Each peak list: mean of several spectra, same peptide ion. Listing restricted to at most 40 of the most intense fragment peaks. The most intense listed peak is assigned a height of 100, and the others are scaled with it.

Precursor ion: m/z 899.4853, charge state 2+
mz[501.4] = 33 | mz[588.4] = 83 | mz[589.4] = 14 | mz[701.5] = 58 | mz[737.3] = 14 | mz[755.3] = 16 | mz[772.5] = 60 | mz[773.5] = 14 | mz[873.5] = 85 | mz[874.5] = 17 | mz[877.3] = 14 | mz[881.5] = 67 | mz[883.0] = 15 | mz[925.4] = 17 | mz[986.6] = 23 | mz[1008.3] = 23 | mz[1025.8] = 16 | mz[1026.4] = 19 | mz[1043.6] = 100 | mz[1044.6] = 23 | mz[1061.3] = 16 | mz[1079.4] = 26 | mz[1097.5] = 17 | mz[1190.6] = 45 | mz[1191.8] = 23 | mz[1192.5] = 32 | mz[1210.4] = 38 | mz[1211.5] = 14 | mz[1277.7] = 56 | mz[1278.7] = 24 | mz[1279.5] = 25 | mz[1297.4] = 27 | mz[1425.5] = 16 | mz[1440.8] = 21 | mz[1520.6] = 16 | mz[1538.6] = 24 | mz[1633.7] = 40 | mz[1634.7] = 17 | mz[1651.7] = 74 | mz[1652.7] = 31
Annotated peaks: {"y4": 501.4, "y5": 588.4, "y6": 701.5, "y7": 772.5, "y8": 873.5, "y9": 986.6, "y10": 1043.6, "y11": 1190.6, "y12": 1277.7, "y13": 1440.8, "b6": 755.3, "b8": 925.4, "b9": 1026.4, "b10": 1097.5, "b11": 1210.4, "b12": 1297.4, "b13": 1425.5, "b14": 1538.6, "b15": 1651.7, "b6-18": 737.3, "b9-18": 1008.3, "b10-18": 1079.4, "b11-18": 1192.5, "b12-18": 1279.5, "b14-18": 1520.6, "y5 isotope": 589.4, "y7 isotope": 773.5, "y8 isotope": 874.5, "y10 isotope": 1044.6, "b11 isotope": 1211.5, "y12 isotope": 1278.7, "b15 isotope": 1652.7}
Top candidate: EDIYSFGLTALSQLIK
Probability correct: 0.99
Chemical formula: C83H132N18O26 | Monoisotopic mass: 1796.9560 Da | Intensity explained: 84% | Bond coverage: 13 of 15 | Protein: Hydroxymethylglutaryl-CoA synthase (hcs1, P54874) | Species: Schizosaccharomyces pombe

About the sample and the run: The sample originates from Schizosaccharomyces pombe. Note that fragmentation was by CID. Fragments were measured at unit resolution, so match them within 0.5 m/z.